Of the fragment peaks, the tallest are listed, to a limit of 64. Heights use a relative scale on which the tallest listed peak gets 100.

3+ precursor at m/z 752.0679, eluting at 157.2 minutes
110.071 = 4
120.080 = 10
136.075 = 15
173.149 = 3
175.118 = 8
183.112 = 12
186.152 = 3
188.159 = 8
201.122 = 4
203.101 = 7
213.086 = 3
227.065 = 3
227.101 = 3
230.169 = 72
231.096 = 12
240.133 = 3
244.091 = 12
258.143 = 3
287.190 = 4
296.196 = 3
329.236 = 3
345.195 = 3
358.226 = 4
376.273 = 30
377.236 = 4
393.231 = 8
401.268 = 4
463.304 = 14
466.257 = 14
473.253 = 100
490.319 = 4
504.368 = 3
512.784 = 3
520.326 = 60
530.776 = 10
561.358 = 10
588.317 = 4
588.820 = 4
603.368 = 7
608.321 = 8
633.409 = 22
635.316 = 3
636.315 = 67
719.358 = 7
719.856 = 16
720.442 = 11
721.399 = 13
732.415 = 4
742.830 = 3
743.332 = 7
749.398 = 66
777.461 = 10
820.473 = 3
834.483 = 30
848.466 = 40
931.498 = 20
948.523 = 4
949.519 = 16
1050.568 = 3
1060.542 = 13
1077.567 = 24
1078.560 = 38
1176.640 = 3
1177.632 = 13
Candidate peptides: {"[+229.1629]-GADYLVTEVENGGSLGSK[+229.1629]": 0.99}
Mods: a TMT 6/10/11-plex tag on the N-terminus and a TMT 6/10/11-plex tag on K18
Chemical formula: C92[13C]8H162N22[15N]2O34
Theoretical neutral mass: 2253.1894 Da
Error: -3.4 ppm
Order taken from the database: none
Identified fragments: 473.253 (b3) | 230.169 (tag ion) | 636.315 (b4) | 749.398 (b5) | 520.326 (y3) | 848.466 (b6) | 1078.560 (b8) | 834.483 (y7) | 376.273 (y1) | 1077.567 (y9) | 633.409 (y4) | 931.498 (b7-H2O) | 949.519 (b7) | 136.075 (Imm-Y) | 466.257 (y8-NH3^2+) | 463.304 (y2) | 1060.542 (b8-H2O) | 721.399 (a5) | 1177.632 (b9) | 231.096 (TE internal) | 183.112 (VT-H2O internal) | 244.091 (EN internal) | 720.442 (y5) | 777.461 (y6) | 530.776 (y9-NH3^2+) | 608.321 (a4) | 203.101 (TE-CO internal) | 358.226 (b2) | 948.523 (y8) | 588.820 (y10^2+) | 287.190 (b1) | 201.122 (VT internal) | 240.133 (GSL-H2O internal) | 213.086 (TE-H2O internal) | 820.473 (a6) | 258.143 (GSL internal) | 1176.640 (y10)

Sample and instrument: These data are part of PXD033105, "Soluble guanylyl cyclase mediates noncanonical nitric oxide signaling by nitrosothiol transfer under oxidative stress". Organisms in this study: Mus musculus and Rattus norvegicus. Peptides were produced with trypsin as the protease. MS/MS acquired on Q Exactive HF.